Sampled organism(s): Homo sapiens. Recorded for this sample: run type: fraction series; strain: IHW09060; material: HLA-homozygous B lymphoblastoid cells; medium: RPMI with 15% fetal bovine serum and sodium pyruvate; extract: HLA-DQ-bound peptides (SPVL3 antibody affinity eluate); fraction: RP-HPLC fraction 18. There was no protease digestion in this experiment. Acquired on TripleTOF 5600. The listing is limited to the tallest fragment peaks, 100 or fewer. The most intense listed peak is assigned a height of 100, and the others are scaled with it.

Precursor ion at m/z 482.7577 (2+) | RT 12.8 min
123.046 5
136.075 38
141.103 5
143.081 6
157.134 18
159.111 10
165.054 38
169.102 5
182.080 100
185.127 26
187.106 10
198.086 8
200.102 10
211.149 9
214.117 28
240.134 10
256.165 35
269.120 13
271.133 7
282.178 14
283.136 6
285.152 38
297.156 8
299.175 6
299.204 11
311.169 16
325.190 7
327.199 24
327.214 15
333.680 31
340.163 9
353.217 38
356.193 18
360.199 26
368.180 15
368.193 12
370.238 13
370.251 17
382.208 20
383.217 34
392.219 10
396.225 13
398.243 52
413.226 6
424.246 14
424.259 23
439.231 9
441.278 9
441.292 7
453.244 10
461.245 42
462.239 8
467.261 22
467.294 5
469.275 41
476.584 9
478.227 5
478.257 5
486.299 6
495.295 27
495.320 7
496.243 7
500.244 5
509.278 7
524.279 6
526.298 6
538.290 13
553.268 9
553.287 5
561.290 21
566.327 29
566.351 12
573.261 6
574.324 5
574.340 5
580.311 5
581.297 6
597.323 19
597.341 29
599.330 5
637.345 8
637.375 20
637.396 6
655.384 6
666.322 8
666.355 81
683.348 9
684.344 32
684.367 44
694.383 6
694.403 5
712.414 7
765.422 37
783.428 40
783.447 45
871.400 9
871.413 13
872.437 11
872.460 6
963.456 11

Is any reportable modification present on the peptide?
Nope.

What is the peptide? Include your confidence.
AVNALQSVY
ID confidence: 0.90
Alternative assignments: AQAQLASLY (0.05)
The fragments do not clearly separate these candidates.

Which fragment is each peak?
y1 182.080 | y3 368.180 | y4 496.243 | b3 285.152 | b4 356.193 | b5 469.275 | b6 597.341 | b7 684.367 | b8 783.428 | y4-H2O 478.227 | b6-NH3 580.311 | b7-H2O 666.355 | b8-H2O 765.422 | a5 441.278 | int. NAL 299.175 | int. VNAL 398.243 | imm. Y 136.075